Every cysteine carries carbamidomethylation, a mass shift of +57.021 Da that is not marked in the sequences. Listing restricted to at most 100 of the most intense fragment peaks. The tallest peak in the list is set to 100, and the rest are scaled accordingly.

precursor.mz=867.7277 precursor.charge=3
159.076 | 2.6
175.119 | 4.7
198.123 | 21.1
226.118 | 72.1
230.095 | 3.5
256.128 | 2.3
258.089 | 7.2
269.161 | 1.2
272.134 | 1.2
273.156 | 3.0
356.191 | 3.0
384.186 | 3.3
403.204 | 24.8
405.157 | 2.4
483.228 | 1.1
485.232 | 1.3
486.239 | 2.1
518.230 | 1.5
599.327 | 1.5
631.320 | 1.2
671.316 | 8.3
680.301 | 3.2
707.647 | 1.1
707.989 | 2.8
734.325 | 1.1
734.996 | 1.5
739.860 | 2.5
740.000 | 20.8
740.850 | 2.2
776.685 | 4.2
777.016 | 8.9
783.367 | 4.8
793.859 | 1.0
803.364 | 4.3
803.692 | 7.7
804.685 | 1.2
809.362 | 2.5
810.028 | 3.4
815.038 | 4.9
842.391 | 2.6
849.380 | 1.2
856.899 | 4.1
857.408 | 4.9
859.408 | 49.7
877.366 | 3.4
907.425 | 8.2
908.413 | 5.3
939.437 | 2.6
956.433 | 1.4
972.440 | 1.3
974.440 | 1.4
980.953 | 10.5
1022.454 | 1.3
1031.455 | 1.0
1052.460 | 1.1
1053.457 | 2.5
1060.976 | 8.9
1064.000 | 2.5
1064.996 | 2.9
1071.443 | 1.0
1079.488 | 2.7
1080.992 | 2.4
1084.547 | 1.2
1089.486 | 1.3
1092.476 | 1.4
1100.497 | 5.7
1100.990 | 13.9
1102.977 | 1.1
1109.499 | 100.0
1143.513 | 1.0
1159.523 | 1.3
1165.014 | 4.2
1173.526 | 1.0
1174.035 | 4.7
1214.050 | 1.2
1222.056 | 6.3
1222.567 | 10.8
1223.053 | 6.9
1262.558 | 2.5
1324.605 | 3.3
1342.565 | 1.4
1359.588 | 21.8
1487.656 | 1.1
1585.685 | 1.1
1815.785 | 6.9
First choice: SAPQPCFTFSHPNRDPMIDNNR - 99%
Modified residues: only the fixed ones
Formula: C110H165N35O35S2
Explained intensity: 72%
Cleavages seen: 16 of 21
Source protein: Protein arginine N-methyltransferase 5 (PRMT5, O14744)
Measured neutral mass: 2600.161 Da
Annotated peaks: 159.076 (b2), 175.119 (y1), 198.123 (int. PQ-CO), 226.118 (int. PQ), 230.095 (int. PC-CO), 256.128 (b3), 258.089 (int. PC), 272.134 (y2-NH3), 356.191 (a4), 384.186 (b4), 403.204 (y3), 405.157 (int. PCF), 483.228 (int. PNRD), 518.230 (y4), 631.320 (y5), 671.316 (y11²⁺), 739.860 (y12²⁺), 783.367 (y13²⁺), 815.038 (y20³⁺), 842.391 (y7-NH3), 856.899 (y14²⁺), 857.408 (y14²⁺ 13C), 859.408 (y7), 907.425 (y15²⁺), 956.433 (y8-H2O), 972.440 (y16-NH3²⁺), 974.440 (y8), 980.953 (y16²⁺), 1052.460 (y17-NH3²⁺), 1060.976 (y17²⁺), 1100.497 (y18-H2O²⁺), 1100.990 (y18-NH3²⁺), 1109.499 (y18²⁺), 1165.014 (y19-NH3²⁺), 1173.526 (y19²⁺), 1214.050 (b21²⁺), 1222.056 (y20²⁺), 1222.567 (y20²⁺ 13C), 1324.605 (y11-NH3)

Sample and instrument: The sample originates from Homo sapiens. Fragmentation technique: HCD.